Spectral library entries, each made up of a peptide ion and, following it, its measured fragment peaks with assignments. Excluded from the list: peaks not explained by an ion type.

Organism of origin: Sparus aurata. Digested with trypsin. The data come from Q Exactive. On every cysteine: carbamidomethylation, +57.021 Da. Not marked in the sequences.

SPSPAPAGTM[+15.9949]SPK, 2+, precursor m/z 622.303
```text
129.103	132 y1-H2O
141.103	286 internal-PA-CO
147.113	79 y1
157.098	640 a2
167.082	77 b2-H2O
169.098	260 internal-PA
185.093	949 b2
226.119	33 internal-PAG
226.156	41 y2-H2O
238.119	228 internal-SPA-H2O
244.167	83 y2
254.114	149 b3-H2O
256.130	224 internal-SPA
272.125	202 b3
331.200	59 y3
351.166	36 b4-H2O
353.183	91 internal-PSPA
369.178	78 b4
370.702	46 y8-CH4SO++
402.701	700 y8++
412.222	41 a5
422.204	52 b5-H2O
438.220	55 y9++
440.215	95 b5
450.236	33 internal-PSPAP
486.747	242 y10++
521.257	51 y11-H2O++
530.262	61 y11++
572.306	77 y6-CH4SO
578.789	42 y12++
579.284	57 y5
636.304	157 y6
643.340	59 y7-CH4SO
707.342	173 y7
740.396	444 y8-CH4SO
786.382	74 y8-H2O
804.393	999 y8
811.432	68 y9-CH4SO
875.431	194 y9
908.485	238 y10-CH4SO
972.484	340 y10
995.517	87 y11-CH4SO
1059.512	99 y11
```
Conf.: 99%